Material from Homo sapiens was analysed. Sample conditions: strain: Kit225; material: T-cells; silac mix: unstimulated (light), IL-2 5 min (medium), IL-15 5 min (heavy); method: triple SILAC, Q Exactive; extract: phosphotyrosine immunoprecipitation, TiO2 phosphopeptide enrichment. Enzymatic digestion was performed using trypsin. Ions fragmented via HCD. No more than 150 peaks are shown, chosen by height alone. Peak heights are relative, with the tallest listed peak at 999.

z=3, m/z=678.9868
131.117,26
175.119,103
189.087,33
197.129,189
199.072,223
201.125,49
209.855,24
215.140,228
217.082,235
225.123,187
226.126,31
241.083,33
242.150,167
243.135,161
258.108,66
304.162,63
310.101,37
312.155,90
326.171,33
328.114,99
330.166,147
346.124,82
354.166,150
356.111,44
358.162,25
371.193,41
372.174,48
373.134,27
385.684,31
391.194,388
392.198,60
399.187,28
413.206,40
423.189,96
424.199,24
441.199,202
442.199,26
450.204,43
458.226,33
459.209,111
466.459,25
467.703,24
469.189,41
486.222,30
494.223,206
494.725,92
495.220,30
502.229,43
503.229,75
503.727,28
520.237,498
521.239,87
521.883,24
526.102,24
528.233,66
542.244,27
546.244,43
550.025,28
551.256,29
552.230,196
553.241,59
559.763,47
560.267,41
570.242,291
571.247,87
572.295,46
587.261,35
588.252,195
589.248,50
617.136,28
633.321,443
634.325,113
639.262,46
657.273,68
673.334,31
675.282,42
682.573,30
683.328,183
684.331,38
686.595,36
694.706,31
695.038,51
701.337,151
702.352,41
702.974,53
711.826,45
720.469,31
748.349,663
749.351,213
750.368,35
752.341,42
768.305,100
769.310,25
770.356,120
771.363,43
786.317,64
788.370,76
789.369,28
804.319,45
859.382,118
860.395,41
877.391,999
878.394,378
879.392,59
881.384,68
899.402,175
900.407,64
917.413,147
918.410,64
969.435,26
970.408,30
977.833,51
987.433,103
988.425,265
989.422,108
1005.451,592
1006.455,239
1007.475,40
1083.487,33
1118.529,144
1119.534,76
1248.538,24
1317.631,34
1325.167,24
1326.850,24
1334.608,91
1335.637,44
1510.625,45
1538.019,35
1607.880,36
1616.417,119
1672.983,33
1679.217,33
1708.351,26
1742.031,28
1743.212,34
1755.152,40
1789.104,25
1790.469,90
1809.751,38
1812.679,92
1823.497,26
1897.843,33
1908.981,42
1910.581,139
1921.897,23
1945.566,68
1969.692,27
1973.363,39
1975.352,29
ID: ELESQ[+0.9840]ISELQEDLESER (0.99)
PTMs: deamidation on Q5; Monoisotopic mass: 2033.9277 Da; Mass error: +5.3 ppm; Source protein: Myosin-9 (MYH9, P35579); Protein positions: 1108-1124; Precursor neutral mass: 2033.939 Da
Annotation: 175.119 y1, 304.162 y2, 391.194 y3, 520.237 y4, 633.321 y5, 748.349 y6, 877.391 y7, 1005.451 y8, 503.229 y8(2+), 1118.529 y9, 1334.608 y11, 243.135 b2, 372.174 b3, 459.209 b4, 588.252 b5, 701.337 b6, 788.370 b7, 917.413 b8, 502.229 y4-H2O, 859.382 y7-H2O, 987.433 y8-H2O, 988.425 y8-NH3, 494.223 y8-H2O(2+), 551.256 y9-NH3(2+), 225.123 b2-H2O, 354.166 b3-H2O, 441.199 b4-H2O, 570.242 b5-H2O, 683.328 b6-H2O, 770.356 b7-H2O, 899.402 b8-H2O, 215.140 a2, 189.087 int(ES-CO), 199.072 int(ES-H2O), 201.125 int(IS), 217.082 int(ES), 242.150 int(LQ), 258.108 int(QE), 312.155 int(LES-H2O), 328.114 int(ESQ[+0.9840]-H2O), 330.166 int(LES), 346.124 int(ESQ[+0.9840]), 358.162 int(EDL), 371.193 int(ELQ), 373.134 int(QED), 458.226 int(SELQ), 486.222 int(LQED), 226.126 b2-H2O+i, 392.198 y3+i, 442.199 b4-H2O+i, 494.725 y8-H2O(2+)+i, 503.727 y8(2+)+i, 521.239 y4+i, 571.247 b5-H2O+i, 634.325 y5+i, 684.331 b6-H2O+i, 749.351 y6+i, 771.363 b7-H2O+i, 789.369 b7+i, 878.394 y7+i, 879.392 y7+2i, 900.407 b8-H2O+i, 918.410 b8+i, 989.422 y8-NH3+i, 1006.455 y8+i, 1119.534 y9+i